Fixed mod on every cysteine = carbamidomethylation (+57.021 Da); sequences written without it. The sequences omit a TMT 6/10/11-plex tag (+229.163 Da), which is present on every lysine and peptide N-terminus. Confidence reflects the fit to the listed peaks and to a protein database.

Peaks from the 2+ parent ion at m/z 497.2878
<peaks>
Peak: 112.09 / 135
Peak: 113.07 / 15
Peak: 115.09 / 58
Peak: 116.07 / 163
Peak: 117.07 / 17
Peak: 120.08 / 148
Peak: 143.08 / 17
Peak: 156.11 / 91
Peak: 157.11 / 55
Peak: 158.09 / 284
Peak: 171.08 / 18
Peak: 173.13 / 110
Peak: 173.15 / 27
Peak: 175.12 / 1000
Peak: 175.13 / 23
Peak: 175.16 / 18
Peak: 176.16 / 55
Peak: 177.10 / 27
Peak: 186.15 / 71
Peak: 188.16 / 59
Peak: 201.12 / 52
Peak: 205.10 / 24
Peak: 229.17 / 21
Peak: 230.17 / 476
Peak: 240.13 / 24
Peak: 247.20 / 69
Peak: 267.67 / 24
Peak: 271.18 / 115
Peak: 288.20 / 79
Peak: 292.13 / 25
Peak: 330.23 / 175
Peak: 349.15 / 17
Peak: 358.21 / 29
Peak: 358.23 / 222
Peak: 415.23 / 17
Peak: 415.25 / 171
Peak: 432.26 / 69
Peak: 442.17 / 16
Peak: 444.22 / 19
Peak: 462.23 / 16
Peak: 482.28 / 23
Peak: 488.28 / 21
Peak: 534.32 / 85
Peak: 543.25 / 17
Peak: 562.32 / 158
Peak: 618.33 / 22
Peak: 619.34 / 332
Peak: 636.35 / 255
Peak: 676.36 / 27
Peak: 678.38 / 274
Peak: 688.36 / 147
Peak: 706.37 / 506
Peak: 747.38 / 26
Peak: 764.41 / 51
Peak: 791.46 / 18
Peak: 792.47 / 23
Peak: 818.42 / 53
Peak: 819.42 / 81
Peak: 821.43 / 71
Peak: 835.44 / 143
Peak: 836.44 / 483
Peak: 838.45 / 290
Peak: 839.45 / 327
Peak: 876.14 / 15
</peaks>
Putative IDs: {"QGFGSIR": "95%"}
Monoisotopic mass: 992.5606 Da; Mass error: +0.4 ppm; Matched intensity: 67%; Backbone bonds with an ion: 6 of 6; Protein: Angiopoietin-related protein 7 (ANGPTL7, O43827); Organism: Homo sapiens; Observed mass: 992.561 Da; Stretches of unproven order: none
What each peak is:
<peaks>
Peak: 112.09 / 135 = R-NH3 immonium
Peak: 113.07 / 15 = ?
Peak: 115.09 / 58 = ?
Peak: 116.07 / 163 = ?
Peak: 117.07 / 17 = ?
Peak: 120.08 / 148 = F immonium
Peak: 143.08 / 17 = ?
Peak: 156.11 / 91 = ?
Peak: 157.11 / 55 = y1-H2O
Peak: 158.09 / 284 = y1-NH3
Peak: 171.08 / 18 = ?
Peak: 173.13 / 110 = internal SI-CO
Peak: 173.15 / 27 = ?
Peak: 175.12 / 1000 = y1
Peak: 175.13 / 23 = ?
Peak: 175.16 / 18 = ?
Peak: 176.16 / 55 = ?
Peak: 177.10 / 27 = internal GF-CO
Peak: 186.15 / 71 = ?
Peak: 188.16 / 59 = ?
Peak: 201.12 / 52 = internal SI
Peak: 205.10 / 24 = internal GF
Peak: 229.17 / 21 = ?
Peak: 230.17 / 476 = cleaved tag
Peak: 240.13 / 24 = ?
Peak: 247.20 / 69 = ?
Peak: 267.67 / 24 = ?
Peak: 271.18 / 115 = y2-NH3
Peak: 288.20 / 79 = y2
Peak: 292.13 / 25 = internal FGS
Peak: 330.23 / 175 = a1
Peak: 349.15 / 17 = internal GFGS
Peak: 358.21 / 29 = y3-NH3
Peak: 358.23 / 222 = b1
Peak: 415.23 / 17 = y4-NH3
Peak: 415.25 / 171 = b2
Peak: 432.26 / 69 = y4
Peak: 442.17 / 16 = ?
Peak: 444.22 / 19 = ?
Peak: 462.23 / 16 = ?
Peak: 482.28 / 23 = ?
Peak: 488.28 / 21 = p-H2O²⁺
Peak: 534.32 / 85 = a3
Peak: 543.25 / 17 = ?
Peak: 562.32 / 158 = b3
Peak: 618.33 / 22 = y6-H2O
Peak: 619.34 / 332 = b4
Peak: 636.35 / 255 = y6
Peak: 676.36 / 27 = ?
Peak: 678.38 / 274 = a5
Peak: 688.36 / 147 = b5-H2O
Peak: 706.37 / 506 = b5
Peak: 747.38 / 26 = ?
Peak: 764.41 / 51 = ?
Peak: 791.46 / 18 = ?
Peak: 792.47 / 23 = ?
Peak: 818.42 / 53 = ?
Peak: 819.42 / 81 = ?
Peak: 821.43 / 71 = ?
Peak: 835.44 / 143 = ?
Peak: 836.44 / 483 = ?
Peak: 838.45 / 290 = ?
Peak: 839.45 / 327 = ?
Peak: 876.14 / 15 = ?
</peaks>

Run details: The material is from Homo sapiens. Conditions of this sample: run type: fraction series; material: corneal stroma tissue (surgical lenticule); clinical group: myopia; tmt channels: low myopia (3 pools) and high myopia (3 pools); fraction: fraction 11. Proteins were subjected to digestion with trypsin. Recorded with HCD fragmentation (instrument: Q Exactive).